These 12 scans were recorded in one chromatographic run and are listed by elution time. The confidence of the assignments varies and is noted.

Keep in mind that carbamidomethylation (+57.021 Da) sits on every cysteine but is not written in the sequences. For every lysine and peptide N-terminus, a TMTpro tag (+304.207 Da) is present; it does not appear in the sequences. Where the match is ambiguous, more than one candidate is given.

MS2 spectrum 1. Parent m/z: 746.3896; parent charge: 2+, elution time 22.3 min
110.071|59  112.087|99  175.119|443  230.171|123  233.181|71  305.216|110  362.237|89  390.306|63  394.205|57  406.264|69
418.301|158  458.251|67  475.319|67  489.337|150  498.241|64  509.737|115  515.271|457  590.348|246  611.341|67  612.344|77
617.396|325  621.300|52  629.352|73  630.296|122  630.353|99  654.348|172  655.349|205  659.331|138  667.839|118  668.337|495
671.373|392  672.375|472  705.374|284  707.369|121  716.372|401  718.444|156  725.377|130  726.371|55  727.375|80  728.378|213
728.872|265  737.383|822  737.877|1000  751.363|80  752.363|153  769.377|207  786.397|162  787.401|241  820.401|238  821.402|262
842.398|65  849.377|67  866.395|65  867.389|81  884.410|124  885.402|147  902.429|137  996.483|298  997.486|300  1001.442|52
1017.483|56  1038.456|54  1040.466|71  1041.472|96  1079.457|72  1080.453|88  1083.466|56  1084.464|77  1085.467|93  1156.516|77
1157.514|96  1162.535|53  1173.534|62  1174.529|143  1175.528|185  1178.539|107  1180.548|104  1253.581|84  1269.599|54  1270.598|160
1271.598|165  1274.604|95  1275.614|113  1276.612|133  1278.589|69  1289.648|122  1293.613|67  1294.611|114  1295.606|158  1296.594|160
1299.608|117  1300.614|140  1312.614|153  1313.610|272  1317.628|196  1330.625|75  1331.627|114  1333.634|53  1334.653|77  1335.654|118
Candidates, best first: {"GLDDDRGPWR via the M+1 peak": "99%"}
Chemical formula: C58[13C]7H100N18[15N]2O20; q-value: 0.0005; Source protein: Eukaryotic translation initiation factor 3 subunit A (EIF3A, Q14152); Neutral mass: 1490.765 Da (M+1 peak); Stretches of unproven order: P8-W9
Peak assignments:
m/z 672.38: y(5) iso1
m/z 515.27: y(4)
m/z 175.12: y(1)
m/z 671.37: y(5)
m/z 705.37: b(4)
m/z 821.40: b(5) iso1
m/z 590.35: b(3)
m/z 787.40: y(6) iso1
m/z 820.40: b(5)
m/z 769.38: y(6)-NH3
m/z 655.35: y(5)-NH3 iso1
m/z 654.35: y(5)-NH3
m/z 786.40: y(6)
m/z 305.22: whole tag
m/z 112.09: R-NH3 immonium
m/z 362.24: b(1)
m/z 475.32: b(2)
m/z 458.25: y(3)
m/z 498.24: y(4)-NH3

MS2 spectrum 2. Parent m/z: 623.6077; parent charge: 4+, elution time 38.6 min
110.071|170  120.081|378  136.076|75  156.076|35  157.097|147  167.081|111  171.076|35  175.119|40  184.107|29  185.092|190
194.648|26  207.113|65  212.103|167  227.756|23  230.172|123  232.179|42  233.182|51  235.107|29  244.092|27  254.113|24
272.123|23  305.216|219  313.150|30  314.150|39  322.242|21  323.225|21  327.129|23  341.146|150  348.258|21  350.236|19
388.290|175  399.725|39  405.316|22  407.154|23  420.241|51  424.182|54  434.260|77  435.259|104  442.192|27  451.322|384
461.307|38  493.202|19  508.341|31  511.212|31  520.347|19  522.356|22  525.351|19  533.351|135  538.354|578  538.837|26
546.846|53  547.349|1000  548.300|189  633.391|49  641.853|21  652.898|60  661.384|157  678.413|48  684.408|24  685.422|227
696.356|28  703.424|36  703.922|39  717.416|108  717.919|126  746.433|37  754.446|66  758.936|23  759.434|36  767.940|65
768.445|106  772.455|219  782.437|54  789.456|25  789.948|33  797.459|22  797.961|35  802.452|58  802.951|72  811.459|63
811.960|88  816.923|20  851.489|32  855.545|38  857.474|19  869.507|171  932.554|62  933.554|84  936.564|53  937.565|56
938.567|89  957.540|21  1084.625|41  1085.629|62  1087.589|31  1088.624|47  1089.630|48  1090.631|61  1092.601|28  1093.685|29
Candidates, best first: {"ENIKPNETSPSFSK via the M+1 peak": "99%"}
Chemical formula: C92[13C]21H183N21[15N]6O34; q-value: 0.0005; Source protein: Ataxin-2 (ATXN2, Q99700); Neutral mass: 2490.402 Da (M+1 peak); Stretches of unproven order: P5-N6
Peak assignments:
m/z 547.35: b(4)++
m/z 538.35: y(2)
m/z 451.32: y(1)
m/z 120.08: F immonium
m/z 685.42: y(3)
m/z 772.46: y(4)
m/z 305.22: whole tag
m/z 185.09: int(SP)
m/z 548.30: b(2)
m/z 869.51: y(5)
m/z 212.10: int(PN)
m/z 661.38: b(3)
m/z 341.15: int(PNE)
m/z 157.10: int(SP-CO)
m/z 717.92: b(7)++ iso1
m/z 167.08: int(SP-H2O)
m/z 717.42: b(7)++
m/z 768.45: b(8)++ iso1
m/z 435.26: y(5)++
m/z 811.96: b(9)++ iso1
m/z 434.26: b(1)
m/z 802.95: b(9)-NH3++
m/z 754.45: y(4)-H2O
m/z 207.11: int(SF-CO)
m/z 767.94: b(8)++
m/z 811.46: b(9)++
m/z 652.90: b(6)++
m/z 802.45: b(9)-H2O++
m/z 633.39: a(3)
m/z 759.43: b(8)-NH3++
m/z 235.11: int(SF)
m/z 184.11: int(PN-CO)
m/z 1093.69: b(4)
m/z 244.09: int(NE)
m/z 442.19: int(PNET)
m/z 538.84: b(4)-NH3++
m/z 254.11: int(SPS-H2O)
m/z 758.94: b(8)-H2O++
m/z 272.12: int(SPS)
m/z 520.35: y(2)-H2O

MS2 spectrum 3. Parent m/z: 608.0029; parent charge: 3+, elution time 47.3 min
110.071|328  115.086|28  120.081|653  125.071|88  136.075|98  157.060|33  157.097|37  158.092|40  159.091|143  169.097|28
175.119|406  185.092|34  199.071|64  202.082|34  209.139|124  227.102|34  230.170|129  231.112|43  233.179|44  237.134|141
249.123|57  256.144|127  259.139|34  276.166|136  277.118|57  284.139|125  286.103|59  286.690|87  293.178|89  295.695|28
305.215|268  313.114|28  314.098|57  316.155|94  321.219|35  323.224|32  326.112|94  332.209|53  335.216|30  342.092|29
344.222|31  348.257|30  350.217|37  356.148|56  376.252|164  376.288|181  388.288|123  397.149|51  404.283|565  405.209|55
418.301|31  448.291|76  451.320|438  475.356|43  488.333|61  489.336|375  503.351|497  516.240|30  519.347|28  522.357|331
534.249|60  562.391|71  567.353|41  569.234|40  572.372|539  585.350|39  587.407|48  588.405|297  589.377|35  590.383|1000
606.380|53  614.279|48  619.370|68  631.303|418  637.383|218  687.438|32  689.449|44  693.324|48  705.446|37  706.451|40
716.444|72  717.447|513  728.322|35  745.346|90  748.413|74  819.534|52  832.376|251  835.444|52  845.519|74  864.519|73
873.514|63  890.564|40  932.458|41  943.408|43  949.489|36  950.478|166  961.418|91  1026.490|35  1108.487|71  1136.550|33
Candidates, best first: {"VVSPWNSE(-h2o)DAK": "45%", "VVSPWNS(-h2o)EDAK": "40%"}
The site of the modification is ambiguous.
Source protein: Pyruvate dehydrogenase E1 component subunit beta, mitochondrial (PDHB, P11177); Neutral mass: 1820.987 Da
Peak assignments for the leading candidate:
m/z 590.38: b(3)
m/z 404.28: b(1)
m/z 572.37: b(3)-H2O
m/z 503.35: b(2)
m/z 451.32: y(1)
m/z 522.36: y(2)
m/z 305.22: whole tag
m/z 637.38: y(3)
m/z 376.29: a(1)
m/z 159.09: W immonium
m/z 748.41: y(4)
m/z 845.52: a(5)
m/z 562.39: a(3)
m/z 619.37: y(3)-H2O
m/z 873.51: b(5)
m/z 314.10: int(SE(-h2o)D)
m/z 835.44: y(5)
m/z 475.36: a(2)
m/z 932.46: y(6)-NH3
m/z 949.49: y(6)
m/z 687.44: b(4)
m/z 313.11: int(NSE(-h2o))

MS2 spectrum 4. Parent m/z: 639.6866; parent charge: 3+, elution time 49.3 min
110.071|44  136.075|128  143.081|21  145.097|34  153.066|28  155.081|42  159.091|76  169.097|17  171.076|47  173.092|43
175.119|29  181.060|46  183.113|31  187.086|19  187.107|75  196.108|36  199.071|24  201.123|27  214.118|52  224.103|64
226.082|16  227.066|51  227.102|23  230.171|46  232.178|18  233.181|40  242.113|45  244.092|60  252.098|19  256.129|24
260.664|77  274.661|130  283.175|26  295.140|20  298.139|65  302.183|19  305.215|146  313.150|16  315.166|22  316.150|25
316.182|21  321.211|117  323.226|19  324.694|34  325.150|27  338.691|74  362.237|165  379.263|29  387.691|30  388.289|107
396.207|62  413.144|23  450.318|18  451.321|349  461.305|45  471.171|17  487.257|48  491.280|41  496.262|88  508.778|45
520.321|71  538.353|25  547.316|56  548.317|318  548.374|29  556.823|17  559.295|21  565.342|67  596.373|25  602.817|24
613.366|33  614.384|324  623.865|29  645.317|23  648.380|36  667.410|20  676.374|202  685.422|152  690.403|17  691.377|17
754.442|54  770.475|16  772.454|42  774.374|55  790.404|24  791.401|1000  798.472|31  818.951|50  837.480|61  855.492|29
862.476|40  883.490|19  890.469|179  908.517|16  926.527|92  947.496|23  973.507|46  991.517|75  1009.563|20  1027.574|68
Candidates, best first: {"GWQDVTAT(-h2o)SAYK": "75%", "GWQDVTATS(-h2o)AYK": "15%"}
The site of the modification is ambiguous.
Source protein: Tumor protein D52 (TPD52, P55327); Neutral mass: 1916.038 Da
Peak assignments for the leading candidate:
m/z 791.40: b(4)
m/z 451.32: y(1)
m/z 614.38: y(2)
m/z 548.32: b(2)
m/z 676.37: b(3)
m/z 890.47: b(5)
m/z 362.24: b(1)
m/z 685.42: y(3)
m/z 305.22: whole tag
m/z 136.08: Y immonium
m/z 926.53: y(6)
m/z 159.09: W immonium
m/z 991.52: b(6)
m/z 520.32: a(2)
m/z 1027.57: y(7)
m/z 298.14: int(DVT-H2O)
m/z 224.10: int(AT(-h2o)S-H2O)
m/z 837.48: y(5)-H2O
m/z 244.09: int(QD)
m/z 774.37: b(4)-NH3
m/z 754.44: y(4)-H2O
m/z 171.08: int(T(-h2o)S)
m/z 973.51: b(6)-H2O
m/z 242.11: int(AT(-h2o)S)
m/z 173.09: int(TA)
m/z 772.45: y(4)
m/z 155.08: int(AT(-h2o))
m/z 862.48: a(5)
m/z 648.38: a(3)
m/z 145.10: int(TA-CO)
m/z 183.11: int(VT-H2O)
m/z 855.49: y(5)
m/z 153.07: int(T(-h2o)S-H2O)
m/z 201.12: int(VT)
m/z 316.15: int(DVT)
m/z 596.37: y(2)-H2O
m/z 256.13: int(TAT(-h2o))
m/z 143.08: int(T(-h2o)S-CO)
m/z 667.41: y(3)-H2O
m/z 1009.56: y(7)-H2O
m/z 908.52: y(6)-H2O
m/z 313.15: int(AT(-h2o)SA)

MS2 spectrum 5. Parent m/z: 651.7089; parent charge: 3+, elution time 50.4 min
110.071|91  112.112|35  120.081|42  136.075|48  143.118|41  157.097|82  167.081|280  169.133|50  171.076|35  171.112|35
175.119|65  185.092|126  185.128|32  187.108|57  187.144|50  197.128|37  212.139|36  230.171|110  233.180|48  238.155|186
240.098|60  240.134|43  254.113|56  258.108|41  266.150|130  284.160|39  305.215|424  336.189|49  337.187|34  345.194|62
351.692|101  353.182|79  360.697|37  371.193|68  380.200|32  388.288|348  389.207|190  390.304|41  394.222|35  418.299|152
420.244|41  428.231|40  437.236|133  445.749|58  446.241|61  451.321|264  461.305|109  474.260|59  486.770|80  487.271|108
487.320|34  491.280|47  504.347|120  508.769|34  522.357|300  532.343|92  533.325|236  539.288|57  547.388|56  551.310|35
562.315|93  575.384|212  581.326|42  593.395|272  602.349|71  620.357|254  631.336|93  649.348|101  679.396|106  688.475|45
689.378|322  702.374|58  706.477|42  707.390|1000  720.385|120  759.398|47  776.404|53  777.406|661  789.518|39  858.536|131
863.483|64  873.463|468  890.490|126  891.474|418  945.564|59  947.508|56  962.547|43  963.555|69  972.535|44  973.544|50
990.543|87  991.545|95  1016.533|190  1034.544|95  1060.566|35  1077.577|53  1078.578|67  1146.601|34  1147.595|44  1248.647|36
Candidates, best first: unassigned
Neutral mass: 1952.105 Da

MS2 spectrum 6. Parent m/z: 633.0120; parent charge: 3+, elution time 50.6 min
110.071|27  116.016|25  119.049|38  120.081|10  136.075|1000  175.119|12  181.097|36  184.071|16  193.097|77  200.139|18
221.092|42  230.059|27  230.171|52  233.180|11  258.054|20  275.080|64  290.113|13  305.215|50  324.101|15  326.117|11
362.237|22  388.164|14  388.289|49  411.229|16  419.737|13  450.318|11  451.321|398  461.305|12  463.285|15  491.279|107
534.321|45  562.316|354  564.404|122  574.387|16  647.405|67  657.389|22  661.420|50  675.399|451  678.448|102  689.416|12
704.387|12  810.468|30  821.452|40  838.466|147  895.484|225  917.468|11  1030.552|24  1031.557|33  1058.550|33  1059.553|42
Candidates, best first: {"GEALYGYCNLK via the M+1 peak": "99%"}
Chemical formula: C73[13C]14H136N16[15N]4O24S; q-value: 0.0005; Source protein: Zinc finger CCCH-type antiviral protein 1-like (ZC3HAV1L, Q96H79); Neutral mass: 1896.014 Da (M+1 peak); Stretches of unproven order: none
Peak assignments:
m/z 136.08: Y immonium
m/z 675.40: b(4)
m/z 451.32: y(1)
m/z 562.32: b(3)
m/z 895.48: b(6)
m/z 838.47: b(5)
m/z 564.40: y(2)
m/z 491.28: b(2)
m/z 678.45: y(3)
m/z 193.10: int(YG-CO)
m/z 647.41: a(4)
m/z 275.08: int(CN)
m/z 661.42: y(3)-NH3
m/z 305.22: whole tag
m/z 534.32: a(3)
m/z 221.09: int(YG)
m/z 1059.55: b(7) iso1
m/z 821.45: y(4)-NH3
m/z 1058.55: b(7)
m/z 1031.56: a(7) iso1
m/z 810.47: a(5)
m/z 1030.55: a(7)
m/z 657.39: b(4)-H2O
m/z 362.24: b(1)
m/z 411.23: y(4)-NH3++
m/z 463.29: a(2)
m/z 324.10: int(YC)
m/z 388.16: int(CNL)

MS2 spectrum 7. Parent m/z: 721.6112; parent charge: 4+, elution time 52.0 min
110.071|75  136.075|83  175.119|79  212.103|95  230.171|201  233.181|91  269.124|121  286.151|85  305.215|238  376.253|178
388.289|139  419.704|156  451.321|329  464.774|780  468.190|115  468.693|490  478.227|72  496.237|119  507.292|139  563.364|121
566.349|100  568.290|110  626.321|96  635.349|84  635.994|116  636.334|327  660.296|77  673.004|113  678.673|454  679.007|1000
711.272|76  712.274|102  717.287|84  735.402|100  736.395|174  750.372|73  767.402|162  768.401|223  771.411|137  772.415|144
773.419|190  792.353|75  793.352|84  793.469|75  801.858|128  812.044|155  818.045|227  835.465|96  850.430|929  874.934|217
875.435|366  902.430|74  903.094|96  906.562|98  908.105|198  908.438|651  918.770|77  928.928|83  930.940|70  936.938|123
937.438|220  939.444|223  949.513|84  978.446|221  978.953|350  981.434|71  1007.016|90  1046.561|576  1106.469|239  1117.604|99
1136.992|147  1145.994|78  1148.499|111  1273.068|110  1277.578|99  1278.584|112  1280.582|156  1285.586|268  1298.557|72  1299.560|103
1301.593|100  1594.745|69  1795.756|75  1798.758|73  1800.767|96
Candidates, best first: no confident match
Neutral mass: 2882.416 Da

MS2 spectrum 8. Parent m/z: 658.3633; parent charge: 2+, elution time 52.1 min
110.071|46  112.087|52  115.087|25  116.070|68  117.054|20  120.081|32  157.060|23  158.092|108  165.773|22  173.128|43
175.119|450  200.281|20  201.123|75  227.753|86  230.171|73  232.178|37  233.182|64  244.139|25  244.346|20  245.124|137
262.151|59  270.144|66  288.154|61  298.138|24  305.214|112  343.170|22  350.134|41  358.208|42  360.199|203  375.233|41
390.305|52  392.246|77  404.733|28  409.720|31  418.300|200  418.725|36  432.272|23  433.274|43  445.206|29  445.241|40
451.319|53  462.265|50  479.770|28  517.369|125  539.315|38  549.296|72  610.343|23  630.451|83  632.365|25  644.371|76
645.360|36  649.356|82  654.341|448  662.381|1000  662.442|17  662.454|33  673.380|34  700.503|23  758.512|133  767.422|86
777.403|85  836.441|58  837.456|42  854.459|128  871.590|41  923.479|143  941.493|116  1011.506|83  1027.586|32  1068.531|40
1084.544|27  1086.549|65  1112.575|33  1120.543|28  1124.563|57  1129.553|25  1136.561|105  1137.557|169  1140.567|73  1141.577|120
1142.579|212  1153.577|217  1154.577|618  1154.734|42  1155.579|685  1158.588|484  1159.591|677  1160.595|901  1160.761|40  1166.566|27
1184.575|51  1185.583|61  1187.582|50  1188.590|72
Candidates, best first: {"SFDLSSLSR": "99%"}
Chemical formula: C51[13C]7H95N13[15N]2O19; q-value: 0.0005; Source protein: Cation-independent mannose-6-phosphate receptor (IGF2R, P11717); Neutral mass: 1314.712 Da; Stretches of unproven order: none
Peak assignments:
m/z 662.38: y(6)
m/z 175.12: y(1)
m/z 654.34: b(3)
m/z 923.48: b(6)-H2O
m/z 245.12: y(2)-NH3
m/z 854.46: b(5)
m/z 941.49: b(6)
m/z 305.21: whole tag
m/z 158.09: y(1)-NH3
m/z 767.42: b(4)
m/z 777.40: y(7)
m/z 649.36: parent-H2O++
m/z 392.25: b(1)
m/z 644.37: y(6)-H2O
m/z 549.30: y(5)
m/z 270.14: int(LSS-H2O)
m/z 288.15: int(LSS)
m/z 262.15: y(2)
m/z 836.44: b(5)-H2O
m/z 112.09: R-NH3 immonium
m/z 462.27: y(4)
m/z 358.21: y(3)-NH3
m/z 375.23: y(3)
m/z 445.24: y(4)-NH3
m/z 539.32: b(2)
m/z 645.36: y(6)-NH3
m/z 120.08: F immonium
m/z 244.14: y(2)-H2O

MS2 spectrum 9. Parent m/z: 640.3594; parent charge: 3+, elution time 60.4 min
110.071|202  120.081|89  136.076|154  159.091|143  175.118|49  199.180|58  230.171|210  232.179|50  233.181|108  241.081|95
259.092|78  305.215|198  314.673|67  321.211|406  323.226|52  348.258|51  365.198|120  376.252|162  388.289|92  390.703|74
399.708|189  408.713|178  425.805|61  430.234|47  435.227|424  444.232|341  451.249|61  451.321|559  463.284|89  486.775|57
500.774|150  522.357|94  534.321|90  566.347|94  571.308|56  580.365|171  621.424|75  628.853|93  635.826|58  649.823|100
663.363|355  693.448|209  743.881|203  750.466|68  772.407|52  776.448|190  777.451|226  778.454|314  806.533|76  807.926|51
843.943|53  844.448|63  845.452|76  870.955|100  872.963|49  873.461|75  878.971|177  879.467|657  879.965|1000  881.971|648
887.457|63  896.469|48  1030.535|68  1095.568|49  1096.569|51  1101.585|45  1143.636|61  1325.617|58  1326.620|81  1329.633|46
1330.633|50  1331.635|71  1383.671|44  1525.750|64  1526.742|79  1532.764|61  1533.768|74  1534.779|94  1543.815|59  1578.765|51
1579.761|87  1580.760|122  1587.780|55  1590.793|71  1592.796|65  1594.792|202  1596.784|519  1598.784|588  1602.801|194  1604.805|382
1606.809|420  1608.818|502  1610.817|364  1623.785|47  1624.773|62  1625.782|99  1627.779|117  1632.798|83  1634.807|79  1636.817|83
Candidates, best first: {"ASAELIEEEVAK + a sodium ion in place of a proton (+21.982 Da) (site open)": "40%"}
Neutral mass: 1918.056 Da
Peak assignments:
m/z 451.32: y(1)
m/z 663.36: b(4)
m/z 305.22: whole tag
m/z 776.45: b(5)
m/z 376.25: b(1)
m/z 522.36: y(2)
m/z 628.85: y(8)++
m/z 534.32: b(3)
m/z 463.28: b(2)
m/z 621.42: y(3)
m/z 750.47: y(4)
m/z 1030.54: y(6)
m/z 451.25: y(5)++
m/z 1543.82: y(11)
m/z 772.41: y(11)++
m/z 348.26: a(1)

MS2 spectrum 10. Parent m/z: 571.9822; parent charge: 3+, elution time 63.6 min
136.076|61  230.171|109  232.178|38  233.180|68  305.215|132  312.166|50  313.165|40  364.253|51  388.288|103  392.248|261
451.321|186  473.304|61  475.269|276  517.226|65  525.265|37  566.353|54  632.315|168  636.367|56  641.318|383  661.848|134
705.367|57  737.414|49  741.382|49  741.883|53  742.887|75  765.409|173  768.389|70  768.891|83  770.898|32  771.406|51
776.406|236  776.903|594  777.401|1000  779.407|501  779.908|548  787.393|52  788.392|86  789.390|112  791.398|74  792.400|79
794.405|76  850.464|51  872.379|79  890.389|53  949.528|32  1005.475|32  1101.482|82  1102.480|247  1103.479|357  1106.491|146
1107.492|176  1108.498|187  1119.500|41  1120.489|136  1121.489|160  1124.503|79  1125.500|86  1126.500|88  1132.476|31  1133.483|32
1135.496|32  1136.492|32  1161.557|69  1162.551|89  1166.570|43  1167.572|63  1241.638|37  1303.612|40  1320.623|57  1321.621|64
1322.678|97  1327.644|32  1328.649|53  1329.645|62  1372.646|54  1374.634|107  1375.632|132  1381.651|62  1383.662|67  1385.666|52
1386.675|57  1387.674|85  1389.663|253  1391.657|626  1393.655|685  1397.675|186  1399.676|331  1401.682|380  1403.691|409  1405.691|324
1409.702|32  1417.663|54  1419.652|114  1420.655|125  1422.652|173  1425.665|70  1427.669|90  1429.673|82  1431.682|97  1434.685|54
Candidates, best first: {"SPFEVYVDK + a sodium ion in place of a proton (+21.982 Da) (site open)": "25%"}
Neutral mass: 1712.925 Da
Peak assignments:
m/z 475.27: y(5)++
m/z 392.25: b(1)
m/z 451.32: y(1)
m/z 765.41: b(4)
m/z 661.85: y(8)++
m/z 305.22: whole tag
m/z 1322.68: y(8)
m/z 136.08: Y immonium
m/z 636.37: b(3)
m/z 850.46: y(4)
m/z 364.25: a(1)
m/z 737.41: a(4)
m/z 949.53: y(5)

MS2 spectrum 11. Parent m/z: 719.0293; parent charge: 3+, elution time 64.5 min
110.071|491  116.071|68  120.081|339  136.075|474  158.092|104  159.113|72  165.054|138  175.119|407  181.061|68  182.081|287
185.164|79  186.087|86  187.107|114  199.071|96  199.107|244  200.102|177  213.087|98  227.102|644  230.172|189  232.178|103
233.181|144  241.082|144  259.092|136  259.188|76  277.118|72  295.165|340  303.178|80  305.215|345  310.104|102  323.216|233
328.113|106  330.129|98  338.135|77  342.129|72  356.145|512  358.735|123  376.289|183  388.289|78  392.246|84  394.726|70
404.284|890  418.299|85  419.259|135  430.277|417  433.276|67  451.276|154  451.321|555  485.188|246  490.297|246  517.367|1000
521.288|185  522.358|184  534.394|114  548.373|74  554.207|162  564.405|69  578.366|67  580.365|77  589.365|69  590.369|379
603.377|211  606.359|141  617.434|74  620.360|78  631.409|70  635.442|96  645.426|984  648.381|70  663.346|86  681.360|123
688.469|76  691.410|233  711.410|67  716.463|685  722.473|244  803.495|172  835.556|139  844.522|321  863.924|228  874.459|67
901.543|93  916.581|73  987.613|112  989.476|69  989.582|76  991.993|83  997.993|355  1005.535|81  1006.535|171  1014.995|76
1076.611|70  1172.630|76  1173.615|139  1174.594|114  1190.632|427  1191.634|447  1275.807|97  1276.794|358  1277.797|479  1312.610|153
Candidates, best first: {"VLQAQGSSDPEEESVLY": "99%"}
Chemical formula: C87[13C]7H148N20[15N]2O35; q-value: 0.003; Source protein: Mitochondrial import receptor subunit TOM34 (TOMM34, Q15785); Neutral mass: 2154.066 Da; Stretches of unproven order: S7-D9, P10-V15
Peak assignments:
m/z 517.37: b(2)
m/z 645.43: b(3)
m/z 404.28: b(1)
m/z 716.46: b(4)
m/z 356.15: int(PEE)
m/z 136.08: Y immonium
m/z 1191.63: b(9) iso1
m/z 1190.63: b(9)
m/z 305.22: whole tag
m/z 295.17: y(2)
m/z 844.52: b(5)
m/z 182.08: y(1)
m/z 485.19: int(PEEE)
m/z 376.29: a(1)
m/z 1173.62: b(9)-NH3
m/z 901.54: b(6)
m/z 338.14: int(PEE-H2O)
m/z 688.47: a(4)
m/z 1172.63: b(9)-H2O
m/z 617.43: a(3)
m/z 342.13: int(DPE)

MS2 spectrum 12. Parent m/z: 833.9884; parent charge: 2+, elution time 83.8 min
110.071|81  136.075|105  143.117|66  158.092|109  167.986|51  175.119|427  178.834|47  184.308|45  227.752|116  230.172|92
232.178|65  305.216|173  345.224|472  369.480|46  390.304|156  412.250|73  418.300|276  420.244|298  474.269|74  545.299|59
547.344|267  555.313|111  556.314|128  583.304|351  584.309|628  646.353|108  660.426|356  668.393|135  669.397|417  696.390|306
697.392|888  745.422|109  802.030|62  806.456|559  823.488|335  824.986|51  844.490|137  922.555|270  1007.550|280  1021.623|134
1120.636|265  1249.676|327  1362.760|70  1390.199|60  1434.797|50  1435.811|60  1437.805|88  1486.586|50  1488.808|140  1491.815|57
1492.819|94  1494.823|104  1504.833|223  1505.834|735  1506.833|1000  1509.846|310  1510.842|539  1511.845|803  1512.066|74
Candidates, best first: {"LEIYVVTAEGLR": "99%"}
Chemical formula: C70[13C]7H128N16[15N]2O22; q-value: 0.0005; Source protein: DNA damage-binding protein 1 (DDB1, Q16531); Neutral mass: 1665.962 Da; Stretches of unproven order: G10-L11
Peak assignments:
m/z 345.22: y(3)
m/z 175.12: y(1)
m/z 660.43: b(3)
m/z 823.49: b(4)
m/z 1249.68: y(11)
m/z 1007.55: y(9)
m/z 418.30: b(1)
m/z 922.56: b(5)
m/z 547.34: b(2)
m/z 1120.64: y(10)
m/z 305.22: whole tag
m/z 390.30: a(1)
m/z 844.49: y(8)
m/z 1021.62: b(6)
m/z 158.09: y(1)-NH3
m/z 745.42: y(7)
m/z 646.35: y(6)
m/z 136.08: Y immonium
m/z 474.27: y(4)
m/z 545.30: y(5)
m/z 824.99: parent-H2O++

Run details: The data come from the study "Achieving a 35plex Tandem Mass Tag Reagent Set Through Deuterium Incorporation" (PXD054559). Derived from Homo sapiens. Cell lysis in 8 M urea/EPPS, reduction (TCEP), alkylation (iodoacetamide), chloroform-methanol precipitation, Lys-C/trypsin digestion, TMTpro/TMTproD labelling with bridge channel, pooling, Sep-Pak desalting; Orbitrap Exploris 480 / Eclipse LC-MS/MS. Sample details: material: cells. Proteins were proteolysed with trypsin. Frag. method: HCD.